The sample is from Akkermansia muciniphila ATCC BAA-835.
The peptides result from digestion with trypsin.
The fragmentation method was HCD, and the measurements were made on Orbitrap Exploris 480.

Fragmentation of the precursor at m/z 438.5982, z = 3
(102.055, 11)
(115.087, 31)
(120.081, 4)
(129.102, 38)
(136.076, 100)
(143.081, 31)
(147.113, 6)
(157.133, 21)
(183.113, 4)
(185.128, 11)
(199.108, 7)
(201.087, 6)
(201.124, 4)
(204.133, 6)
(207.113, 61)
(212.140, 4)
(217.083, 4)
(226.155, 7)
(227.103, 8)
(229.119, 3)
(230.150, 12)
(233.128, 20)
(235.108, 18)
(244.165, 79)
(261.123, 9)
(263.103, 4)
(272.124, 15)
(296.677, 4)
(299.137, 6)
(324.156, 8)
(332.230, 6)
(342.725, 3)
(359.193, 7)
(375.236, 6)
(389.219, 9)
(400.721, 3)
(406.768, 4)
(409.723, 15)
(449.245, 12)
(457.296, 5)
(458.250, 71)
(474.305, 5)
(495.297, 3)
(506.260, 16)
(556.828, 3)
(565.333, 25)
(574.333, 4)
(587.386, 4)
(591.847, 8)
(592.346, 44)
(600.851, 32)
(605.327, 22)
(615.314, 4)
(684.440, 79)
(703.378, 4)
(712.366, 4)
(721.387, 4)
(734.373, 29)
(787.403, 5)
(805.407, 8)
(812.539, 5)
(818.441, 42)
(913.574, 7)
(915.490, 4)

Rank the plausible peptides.
#1 IASETKPLVISR [0.99]

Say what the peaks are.
y3 (375.236), y4 (474.305), y5 (587.386), y6 (684.440), y6++ (342.725), y7 (812.539), y7++ (406.768), y8 (913.574), y8++ (457.296), y10++ (565.333), y11++ (600.851), b2 (185.128), y10-NH3++ (556.828), y11-H2O++ (591.847), y11-NH3++ (592.346), a2 (157.133), a3 (244.165), internal ETK (359.193), imm. E (102.055)
Probably co-isolated: AYYPPEPYKGK [z=3] - y1 (147.113), y2 (204.133), b2 (235.108), y3 (332.230), y4 (495.297), y6 (721.387), y7 (818.441), y8 (915.490)